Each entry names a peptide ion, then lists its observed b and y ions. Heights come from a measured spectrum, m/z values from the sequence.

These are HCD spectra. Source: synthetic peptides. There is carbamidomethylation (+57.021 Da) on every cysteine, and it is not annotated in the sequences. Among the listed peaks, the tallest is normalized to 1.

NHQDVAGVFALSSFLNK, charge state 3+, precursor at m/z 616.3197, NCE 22
1182.652 : 0.014 "y(11)"
1152.580 : 0.013 "b(11)"
1039.496 : 0.234 "b(10)"
1026.562 : 0.286 "y(9)"
968.458 : 0.132 "b(9)"
879.493 : 0.434 "y(8)"
850.923 : 0.031 "b(16)²⁺"
821.390 : 0.859 "b(8)"
808.456 : 0.727 "y(7)"
793.902 : 0.036 "b(15)²⁺"
737.360 : 0.015 "b(14)²⁺"
722.322 : 0.481 "b(7)"
695.372 : 1.000 "y(6)"
665.300 : 0.080 "b(6)"
663.826 : 0.013 "b(13)²⁺"
620.309 : 0.161 "b(12)²⁺"
608.340 : 0.404 "y(5)"
594.263 : 0.068 "b(5)"
591.830 : 0.008 "y(11)²⁺"
576.793 : 0.266 "b(11)²⁺"
521.308 : 0.104 "y(4)"
520.251 : 0.951 "b(10)²⁺"
513.785 : 0.331 "y(9)²⁺"
495.195 : 0.016 "b(4)"
484.733 : 0.740 "b(9)²⁺"
440.250 : 0.042 "y(8)²⁺"
411.199 : 0.450 "b(8)²⁺"
404.732 : 0.081 "y(7)²⁺"
374.240 : 0.075 "y(3)"
361.664 : 0.071 "b(7)²⁺"
333.154 : 0.016 "b(6)²⁺"
297.635 : 0.007 "b(5)²⁺"
261.158 : 0.154 "y(4)²⁺"
261.156 : 0.154 "y(2)"
252.109 : 0.009 "b(2)"
147.113 : 0.059 "y(1)"

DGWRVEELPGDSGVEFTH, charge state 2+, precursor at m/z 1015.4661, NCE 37
1254.575 : 0.124 "b(11)"
1139.548 : 0.055 "b(10)"
1045.458 : 0.051 "y(10)"
985.474 : 0.253 "b(8)"
872.390 : 0.201 "b(7)"
743.347 : 0.055 "b(6)"
533.235 : 0.054 "y(4)"
515.236 : 0.076 "b(4)"
404.193 : 0.084 "y(3)"
257.124 : 0.267 "y(2)"
156.077 : 1.000 "y(1)"

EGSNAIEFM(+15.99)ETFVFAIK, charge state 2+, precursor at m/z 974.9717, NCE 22
1490.760 : 0.261 "y(12)"
1377.676 : 1.000 "y(11)"
1248.633 : 0.635 "y(10)"
1124.456 : 0.081 "b(10)"
1101.565 : 0.292 "y(9)"
954.529 : 0.217 "y(8)"
825.487 : 0.121 "y(7)"
745.884 : 0.107 "y(12)²⁺"
724.439 : 0.091 "y(6)"
701.310 : 0.131 "b(7)"
577.371 : 0.093 "y(5)"
572.267 : 0.572 "b(6)"
478.302 : 0.466 "y(4)"
459.183 : 0.402 "b(5)"
388.146 : 0.081 "b(4)"
331.234 : 0.508 "y(3)"
260.197 : 0.115 "y(2)"
147.113 : 0.134 "y(1)"

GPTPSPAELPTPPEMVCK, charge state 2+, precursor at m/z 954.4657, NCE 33
1652.802 : 0.021 "y(15)"
1468.717 : 0.165 "y(13)"
1371.679 : 0.020 "b(14)"
1371.665 : 0.020 "y(12)"
1300.628 : 0.065 "y(11)"
1171.585 : 0.411 "y(10)"
1058.501 : 0.831 "y(9)"
1048.531 : 0.092 "b(11)"
961.448 : 0.065 "y(8)"
947.483 : 0.020 "b(10)"
877.429 : 0.057 "y(16)²⁺"
860.400 : 1.000 "y(7)"
850.430 : 0.099 "b(9)"
826.905 : 0.109 "y(15)²⁺"
763.348 : 0.083 "y(6)"
737.346 : 0.059 "b(8)"
734.862 : 0.086 "y(13)²⁺"
608.304 : 0.021 "b(7)"
537.252 : 0.061 "y(4)"
440.214 : 0.071 "b(5)"
406.212 : 0.075 "y(3)"
353.182 : 0.075 "b(4)"
307.143 : 0.224 "y(2)"
256.129 : 0.173 "b(3)"
155.081 : 0.117 "b(2)"
147.113 : 0.133 "y(1)"

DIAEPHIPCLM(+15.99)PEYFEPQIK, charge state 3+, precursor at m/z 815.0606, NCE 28
1667.781 : 0.033 "y(13)"
1297.613 : 0.036 "y(10)"
1293.597 : 0.268 "b(11)"
1150.578 : 1.000 "y(9)"
1146.561 : 0.174 "b(10)"
1108.032 : 0.118 "y(18)²⁺"
1072.513 : 0.027 "y(17)²⁺"
1053.525 : 0.071 "y(8)"
1033.477 : 0.181 "b(9)"
1007.992 : 0.162 "y(16)²⁺"
959.466 : 0.011 "y(15)²⁺"
924.483 : 0.333 "y(7)"
890.936 : 0.009 "y(14)²⁺"
841.881 : 0.011 "b(14)²⁺"
834.394 : 0.045 "y(13)²⁺"
776.394 : 0.250 "b(7)"
761.419 : 0.220 "y(6)"
760.350 : 0.023 "b(13)²⁺"
663.310 : 0.063 "b(6)"
649.310 : 0.088 "y(10)²⁺"
647.302 : 0.109 "b(11)²⁺"
614.351 : 0.085 "y(5)"
575.793 : 0.612 "y(9)²⁺"
573.784 : 0.124 "b(10)²⁺"
517.242 : 0.103 "b(9)²⁺"
485.308 : 0.446 "y(4)"
429.198 : 0.093 "b(4)"
300.155 : 0.168 "b(3)"
260.197 : 0.036 "y(2)"
229.118 : 0.287 "b(2)"
147.113 : 0.040 "y(1)"